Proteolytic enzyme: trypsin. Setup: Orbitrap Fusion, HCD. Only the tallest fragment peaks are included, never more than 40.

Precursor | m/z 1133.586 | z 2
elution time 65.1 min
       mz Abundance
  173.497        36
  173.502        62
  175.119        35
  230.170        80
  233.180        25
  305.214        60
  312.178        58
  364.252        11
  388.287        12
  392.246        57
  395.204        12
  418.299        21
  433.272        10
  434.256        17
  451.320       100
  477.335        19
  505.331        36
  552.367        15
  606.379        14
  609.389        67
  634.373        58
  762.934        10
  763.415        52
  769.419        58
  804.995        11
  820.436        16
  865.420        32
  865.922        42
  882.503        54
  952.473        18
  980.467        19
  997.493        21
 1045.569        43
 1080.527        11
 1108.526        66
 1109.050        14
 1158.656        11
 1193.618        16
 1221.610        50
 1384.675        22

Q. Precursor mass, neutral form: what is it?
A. 2265.157 Da, the result of (m/z minus 1.00728) times 2.

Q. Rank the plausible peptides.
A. [TMTpro]-SLEEGC[Carbamidomethyl]QIYLC[Carbamidomethyl]GTK[TMTpro] - 0.99

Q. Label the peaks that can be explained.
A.
m/z 451.32: y1+
m/z 552.37: y2+
m/z 609.39: y3+
m/z 769.42: y4+
m/z 882.50: y5+
m/z 1045.57: y6+
m/z 1158.66: y7+
m/z 392.25: b1+
m/z 505.33: b2+
m/z 634.37: b3+
m/z 763.42: b4+
m/z 820.44: b5+
m/z 980.47: b6+
m/z 1108.53: b7+
m/z 1221.61: b8+
m/z 1384.68: b9+
m/z 364.25: a1+
m/z 477.34: a2+
m/z 606.38: a3+
m/z 952.47: a6+
m/z 1080.53: a7+
m/z 1193.62: a8+
m/z 305.21: cleaved tag

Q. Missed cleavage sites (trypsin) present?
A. None present.

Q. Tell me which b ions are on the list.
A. b1, b2, b3, b4, b5, b6, b7, b8 and b9.